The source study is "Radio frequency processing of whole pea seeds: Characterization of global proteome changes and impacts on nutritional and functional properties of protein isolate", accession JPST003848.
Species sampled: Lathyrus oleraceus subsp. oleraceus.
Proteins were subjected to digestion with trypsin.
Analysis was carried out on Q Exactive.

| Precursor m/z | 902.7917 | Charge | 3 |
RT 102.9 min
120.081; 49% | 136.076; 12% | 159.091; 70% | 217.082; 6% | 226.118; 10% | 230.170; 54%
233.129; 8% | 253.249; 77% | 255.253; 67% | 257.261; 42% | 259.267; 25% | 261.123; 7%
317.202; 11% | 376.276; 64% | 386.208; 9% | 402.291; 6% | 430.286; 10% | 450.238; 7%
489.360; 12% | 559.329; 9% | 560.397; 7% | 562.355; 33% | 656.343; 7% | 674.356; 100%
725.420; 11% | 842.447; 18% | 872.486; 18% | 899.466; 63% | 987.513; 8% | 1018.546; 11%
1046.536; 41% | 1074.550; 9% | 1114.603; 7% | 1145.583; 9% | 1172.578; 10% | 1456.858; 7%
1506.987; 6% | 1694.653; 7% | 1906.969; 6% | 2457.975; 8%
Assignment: (tmt)-SIEDPAGFWSEIASDFYWK(tmt) 0.99
PTMs: a TMT 6/10/11-plex tag on the N-terminus and a TMT 6/10/11-plex tag on K19
Bonds covered: 14 of 18
Protein: acetate--CoA ligase (KIW84_033054, A0A9D4Y095)
Protein positions: 127-145
Taxon: Pisum sativum
Observed mass: 2705.353 Da
Residues the ladder does not order: P5-A6, W9-I12
Ion assignments:
F immonium	120.081
Y immonium	136.076
W immonium	159.091
int SE	217.082
int PAG	226.118
tag ion	230.170
b(1)+	317.202
y(1)+	376.276
a(2)+	402.291
b(2)+	430.286
b(3)+	559.329
y(2)+	562.355
b(4)-H2O+	656.343
b(4)+	674.356
y(3)+	725.420
b(6)+	842.447
y(4)+	872.486
b(7)+	899.466
y(5)+	987.513
a(8)+	1018.546
b(8)+	1046.536
y(6)+	1074.550
y(7)+	1145.583